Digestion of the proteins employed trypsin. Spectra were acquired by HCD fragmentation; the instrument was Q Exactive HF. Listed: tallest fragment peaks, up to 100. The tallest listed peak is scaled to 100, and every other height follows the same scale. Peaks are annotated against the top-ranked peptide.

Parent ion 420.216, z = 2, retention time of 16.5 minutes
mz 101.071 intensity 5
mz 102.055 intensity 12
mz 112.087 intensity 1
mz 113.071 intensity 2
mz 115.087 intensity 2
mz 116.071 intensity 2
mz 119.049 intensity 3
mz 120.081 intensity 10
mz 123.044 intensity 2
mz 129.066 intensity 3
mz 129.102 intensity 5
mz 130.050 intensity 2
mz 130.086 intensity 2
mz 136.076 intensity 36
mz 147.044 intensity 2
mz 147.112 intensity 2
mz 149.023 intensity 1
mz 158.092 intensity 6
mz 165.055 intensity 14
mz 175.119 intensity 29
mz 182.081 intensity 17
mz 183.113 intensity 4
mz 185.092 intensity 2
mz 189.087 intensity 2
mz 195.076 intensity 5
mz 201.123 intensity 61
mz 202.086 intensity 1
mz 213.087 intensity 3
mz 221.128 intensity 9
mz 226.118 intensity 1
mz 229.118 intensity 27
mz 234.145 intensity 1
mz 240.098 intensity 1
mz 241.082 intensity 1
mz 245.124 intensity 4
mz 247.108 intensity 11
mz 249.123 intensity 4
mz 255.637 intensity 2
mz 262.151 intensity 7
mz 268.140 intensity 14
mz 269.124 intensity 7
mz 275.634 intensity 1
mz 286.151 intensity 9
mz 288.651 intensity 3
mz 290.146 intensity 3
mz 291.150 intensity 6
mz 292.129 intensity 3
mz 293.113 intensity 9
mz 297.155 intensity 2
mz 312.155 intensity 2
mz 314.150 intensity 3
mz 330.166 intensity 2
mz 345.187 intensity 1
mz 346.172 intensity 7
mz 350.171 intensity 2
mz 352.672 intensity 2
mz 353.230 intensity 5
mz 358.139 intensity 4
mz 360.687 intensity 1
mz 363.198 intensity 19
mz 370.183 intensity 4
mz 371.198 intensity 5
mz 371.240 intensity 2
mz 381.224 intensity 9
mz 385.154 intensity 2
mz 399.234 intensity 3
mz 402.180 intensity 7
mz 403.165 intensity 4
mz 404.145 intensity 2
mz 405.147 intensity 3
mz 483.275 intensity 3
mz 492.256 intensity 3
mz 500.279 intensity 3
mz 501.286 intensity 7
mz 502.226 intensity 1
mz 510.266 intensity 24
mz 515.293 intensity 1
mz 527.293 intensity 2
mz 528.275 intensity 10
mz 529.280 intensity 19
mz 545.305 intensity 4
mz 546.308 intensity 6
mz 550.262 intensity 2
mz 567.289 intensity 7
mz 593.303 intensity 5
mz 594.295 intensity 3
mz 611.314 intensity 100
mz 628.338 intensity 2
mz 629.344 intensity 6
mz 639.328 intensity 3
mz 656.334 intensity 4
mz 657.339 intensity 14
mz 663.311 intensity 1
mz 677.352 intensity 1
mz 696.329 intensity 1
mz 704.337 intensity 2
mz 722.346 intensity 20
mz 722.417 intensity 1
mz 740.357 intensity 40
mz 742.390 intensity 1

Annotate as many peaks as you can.
102.055: imm(E), 112.087: imm(R-NH3), 120.081: imm(F), 158.092: y(1)-NH3, 175.119: y(1), 189.087: internal TS, 201.123: a(2), 221.128: internal TF-CO, 229.118: b(2), 245.124: y(2)-NH3, 249.123: internal TF, 255.637: y(4)++, 262.151: y(2), 297.155: y(5)-H2O++, 312.155: b(3)-H2O, 330.166: b(3), 345.187: y(3)-H2O, 346.172: y(3)-NH3, 350.171: internal TFT, 363.198: y(3), 492.256: y(4)-H2O, 510.266: y(4), 593.303: y(5)-H2O, 611.314: y(5), 722.346: y(6)-H2O, 740.357: y(6)

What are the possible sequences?
VETFTSR, 99%

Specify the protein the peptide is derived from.
Serine hydroxymethyltransferase 3, chloroplastic (SHM3, Q94JQ3, Arabidopsis thaliana), residues 517 to 523; number of other genes with the same peptide: 2.

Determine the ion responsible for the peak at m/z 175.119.
The peak at m/z 175.119 is y(1): the last residue (R), charge 1+.

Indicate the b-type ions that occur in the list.
b2 and b3.